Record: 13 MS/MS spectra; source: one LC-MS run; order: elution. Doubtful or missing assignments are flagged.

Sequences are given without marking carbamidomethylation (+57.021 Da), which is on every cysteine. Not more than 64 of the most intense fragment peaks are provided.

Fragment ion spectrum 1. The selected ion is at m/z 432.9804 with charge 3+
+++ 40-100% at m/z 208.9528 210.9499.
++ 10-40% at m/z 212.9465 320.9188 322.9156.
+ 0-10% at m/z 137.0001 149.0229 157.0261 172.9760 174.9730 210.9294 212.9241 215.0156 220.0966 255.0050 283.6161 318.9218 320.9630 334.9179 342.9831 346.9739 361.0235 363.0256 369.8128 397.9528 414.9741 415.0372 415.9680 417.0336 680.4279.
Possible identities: none found

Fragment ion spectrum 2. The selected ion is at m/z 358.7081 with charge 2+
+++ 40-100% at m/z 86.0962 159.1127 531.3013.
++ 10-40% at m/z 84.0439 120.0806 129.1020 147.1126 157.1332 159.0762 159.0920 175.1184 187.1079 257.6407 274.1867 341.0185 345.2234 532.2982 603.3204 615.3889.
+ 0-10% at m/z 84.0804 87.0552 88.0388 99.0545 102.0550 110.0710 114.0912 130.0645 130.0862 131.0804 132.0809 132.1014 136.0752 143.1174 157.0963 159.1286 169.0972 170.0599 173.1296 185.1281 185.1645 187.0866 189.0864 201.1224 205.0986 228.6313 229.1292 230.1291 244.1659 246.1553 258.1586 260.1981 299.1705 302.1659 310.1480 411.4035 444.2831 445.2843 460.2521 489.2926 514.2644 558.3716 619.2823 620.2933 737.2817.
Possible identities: none found

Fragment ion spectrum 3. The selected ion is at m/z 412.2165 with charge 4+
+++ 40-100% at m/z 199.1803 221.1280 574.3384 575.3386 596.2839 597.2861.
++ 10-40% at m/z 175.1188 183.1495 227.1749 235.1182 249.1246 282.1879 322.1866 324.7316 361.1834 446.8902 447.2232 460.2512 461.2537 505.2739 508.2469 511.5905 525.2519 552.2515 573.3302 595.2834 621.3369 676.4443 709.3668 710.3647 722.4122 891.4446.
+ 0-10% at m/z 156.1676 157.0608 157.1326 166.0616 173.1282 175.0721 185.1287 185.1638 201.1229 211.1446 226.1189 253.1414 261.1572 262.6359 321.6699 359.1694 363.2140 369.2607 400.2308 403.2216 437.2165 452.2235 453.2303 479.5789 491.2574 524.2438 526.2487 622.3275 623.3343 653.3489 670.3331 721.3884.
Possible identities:
* LPPHGYPLEHPFNK (prob. 50%)
Ion assignments: 183.1495: a2; 211.1446: b2; 253.1414: y4++; 261.1572: y2; 321.6699: y5++; 446.8902: y11+++; 447.2232: y11+++ iso1; 491.2574: y8++; 505.2739: y4; 511.5905: y13+++

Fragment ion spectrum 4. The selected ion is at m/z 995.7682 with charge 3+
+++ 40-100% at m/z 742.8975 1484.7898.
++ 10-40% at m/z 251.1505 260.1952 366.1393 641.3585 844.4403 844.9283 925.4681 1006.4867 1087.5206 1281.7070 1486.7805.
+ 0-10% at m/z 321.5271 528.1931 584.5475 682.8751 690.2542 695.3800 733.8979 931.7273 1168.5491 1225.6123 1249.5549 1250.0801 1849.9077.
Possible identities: no reliable match

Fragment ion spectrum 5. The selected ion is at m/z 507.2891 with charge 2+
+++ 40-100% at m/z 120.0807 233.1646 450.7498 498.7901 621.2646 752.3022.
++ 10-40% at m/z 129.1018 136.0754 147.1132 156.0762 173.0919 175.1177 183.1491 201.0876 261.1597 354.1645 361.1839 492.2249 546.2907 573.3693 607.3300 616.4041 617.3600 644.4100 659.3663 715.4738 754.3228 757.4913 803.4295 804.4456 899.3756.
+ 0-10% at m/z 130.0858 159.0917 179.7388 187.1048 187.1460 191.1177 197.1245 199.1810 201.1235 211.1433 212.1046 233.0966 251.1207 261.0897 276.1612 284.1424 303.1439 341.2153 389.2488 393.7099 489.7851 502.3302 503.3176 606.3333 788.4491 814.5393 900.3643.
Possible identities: no peptide assigned

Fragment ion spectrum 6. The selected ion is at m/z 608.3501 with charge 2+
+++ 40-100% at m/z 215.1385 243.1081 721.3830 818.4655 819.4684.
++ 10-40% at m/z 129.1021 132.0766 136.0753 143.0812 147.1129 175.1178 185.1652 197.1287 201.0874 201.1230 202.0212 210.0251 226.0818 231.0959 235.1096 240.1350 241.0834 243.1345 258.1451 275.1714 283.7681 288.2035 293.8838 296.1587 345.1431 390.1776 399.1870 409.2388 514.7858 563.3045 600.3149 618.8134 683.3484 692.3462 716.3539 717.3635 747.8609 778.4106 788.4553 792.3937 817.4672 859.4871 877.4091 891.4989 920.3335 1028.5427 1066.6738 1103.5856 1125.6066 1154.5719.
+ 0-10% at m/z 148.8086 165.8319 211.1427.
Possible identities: no reliable match

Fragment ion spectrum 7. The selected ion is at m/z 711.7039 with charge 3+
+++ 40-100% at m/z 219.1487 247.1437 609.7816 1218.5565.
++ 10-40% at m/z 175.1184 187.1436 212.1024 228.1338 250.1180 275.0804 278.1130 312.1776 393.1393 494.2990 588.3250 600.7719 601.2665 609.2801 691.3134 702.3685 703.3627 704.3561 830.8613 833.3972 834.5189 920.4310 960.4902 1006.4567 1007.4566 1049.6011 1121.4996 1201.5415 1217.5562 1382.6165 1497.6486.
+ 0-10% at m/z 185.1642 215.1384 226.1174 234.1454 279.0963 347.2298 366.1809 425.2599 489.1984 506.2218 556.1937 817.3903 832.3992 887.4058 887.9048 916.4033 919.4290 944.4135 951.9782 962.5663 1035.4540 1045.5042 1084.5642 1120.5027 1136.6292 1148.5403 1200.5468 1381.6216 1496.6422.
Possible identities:
* TLQQQTFKIDIDPEETVK (prob. 70%)
Ion assignments: 187.1436: a2; 215.1384: b2; 347.2298: y3; 702.3685: y6; 817.3903: y7; 1045.5042: y9

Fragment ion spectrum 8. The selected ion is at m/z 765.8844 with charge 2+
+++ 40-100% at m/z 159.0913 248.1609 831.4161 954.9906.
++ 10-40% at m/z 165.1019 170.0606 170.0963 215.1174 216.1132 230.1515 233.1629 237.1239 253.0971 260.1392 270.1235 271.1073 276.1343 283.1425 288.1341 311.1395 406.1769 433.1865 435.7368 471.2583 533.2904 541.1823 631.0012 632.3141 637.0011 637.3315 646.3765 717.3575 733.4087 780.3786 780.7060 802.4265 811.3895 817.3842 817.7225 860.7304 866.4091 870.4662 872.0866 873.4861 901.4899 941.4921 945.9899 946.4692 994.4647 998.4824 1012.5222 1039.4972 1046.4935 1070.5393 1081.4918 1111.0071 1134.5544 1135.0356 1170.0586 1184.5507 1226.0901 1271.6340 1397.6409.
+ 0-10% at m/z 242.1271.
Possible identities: unknown

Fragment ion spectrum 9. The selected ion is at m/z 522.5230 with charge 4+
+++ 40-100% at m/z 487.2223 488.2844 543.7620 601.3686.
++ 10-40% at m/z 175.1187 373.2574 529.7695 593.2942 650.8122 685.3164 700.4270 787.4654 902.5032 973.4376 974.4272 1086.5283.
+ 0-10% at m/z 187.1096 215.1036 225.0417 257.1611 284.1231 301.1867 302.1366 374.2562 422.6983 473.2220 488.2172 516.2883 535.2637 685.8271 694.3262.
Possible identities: unidentified

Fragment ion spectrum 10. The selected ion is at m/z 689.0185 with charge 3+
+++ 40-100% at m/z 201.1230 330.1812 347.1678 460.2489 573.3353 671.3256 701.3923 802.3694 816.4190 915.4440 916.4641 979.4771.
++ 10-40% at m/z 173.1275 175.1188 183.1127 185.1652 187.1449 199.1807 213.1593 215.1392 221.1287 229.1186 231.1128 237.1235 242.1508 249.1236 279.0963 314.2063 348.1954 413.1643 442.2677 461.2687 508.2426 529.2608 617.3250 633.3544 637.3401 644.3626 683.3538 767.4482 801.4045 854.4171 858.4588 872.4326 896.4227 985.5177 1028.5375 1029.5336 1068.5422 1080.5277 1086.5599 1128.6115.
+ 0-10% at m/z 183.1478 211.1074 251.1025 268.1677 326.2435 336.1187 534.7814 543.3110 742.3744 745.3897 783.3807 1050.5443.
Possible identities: unidentified

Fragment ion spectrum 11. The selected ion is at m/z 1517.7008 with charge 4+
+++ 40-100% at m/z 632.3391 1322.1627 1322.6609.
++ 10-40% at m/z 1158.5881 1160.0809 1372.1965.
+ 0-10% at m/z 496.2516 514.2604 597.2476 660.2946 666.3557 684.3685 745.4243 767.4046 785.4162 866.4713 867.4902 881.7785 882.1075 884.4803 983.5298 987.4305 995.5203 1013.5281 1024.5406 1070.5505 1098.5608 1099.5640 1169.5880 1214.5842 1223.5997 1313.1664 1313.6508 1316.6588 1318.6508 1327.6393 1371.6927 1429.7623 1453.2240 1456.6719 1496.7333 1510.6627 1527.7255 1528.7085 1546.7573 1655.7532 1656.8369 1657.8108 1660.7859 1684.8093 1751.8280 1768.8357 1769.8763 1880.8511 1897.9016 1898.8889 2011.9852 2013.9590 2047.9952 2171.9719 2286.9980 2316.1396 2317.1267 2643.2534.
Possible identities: not identified

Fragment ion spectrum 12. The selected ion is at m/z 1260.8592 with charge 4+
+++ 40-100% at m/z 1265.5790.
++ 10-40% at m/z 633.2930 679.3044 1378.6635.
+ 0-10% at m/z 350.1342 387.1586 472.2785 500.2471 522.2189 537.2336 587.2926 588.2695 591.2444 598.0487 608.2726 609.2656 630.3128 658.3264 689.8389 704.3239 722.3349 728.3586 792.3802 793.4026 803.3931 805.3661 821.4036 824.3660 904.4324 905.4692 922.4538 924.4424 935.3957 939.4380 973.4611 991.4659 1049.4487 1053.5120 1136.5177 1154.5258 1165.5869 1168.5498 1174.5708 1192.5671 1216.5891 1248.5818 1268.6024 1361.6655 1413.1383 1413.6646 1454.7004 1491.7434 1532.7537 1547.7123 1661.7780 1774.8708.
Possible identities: no reliable match

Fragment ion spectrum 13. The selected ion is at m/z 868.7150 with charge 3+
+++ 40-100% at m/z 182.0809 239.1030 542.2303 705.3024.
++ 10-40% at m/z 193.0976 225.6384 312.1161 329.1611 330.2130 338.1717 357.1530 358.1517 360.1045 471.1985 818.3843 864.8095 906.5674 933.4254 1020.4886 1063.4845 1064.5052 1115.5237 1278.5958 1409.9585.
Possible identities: no peptide assigned

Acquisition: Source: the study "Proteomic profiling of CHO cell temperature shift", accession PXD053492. The sample analysed here came from Cricetulus griseus. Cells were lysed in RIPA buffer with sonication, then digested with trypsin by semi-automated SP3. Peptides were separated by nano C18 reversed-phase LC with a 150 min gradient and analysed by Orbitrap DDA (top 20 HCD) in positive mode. Conditions of this sample: strain: CHO-K1 (monoclonal antibody producing); material: cells; medium: SFM-II; treatment: 37 °C (no shift). Proteins were cut into peptides with trypsin. Fragmentation: HCD; instrument: Orbitrap Eclipse.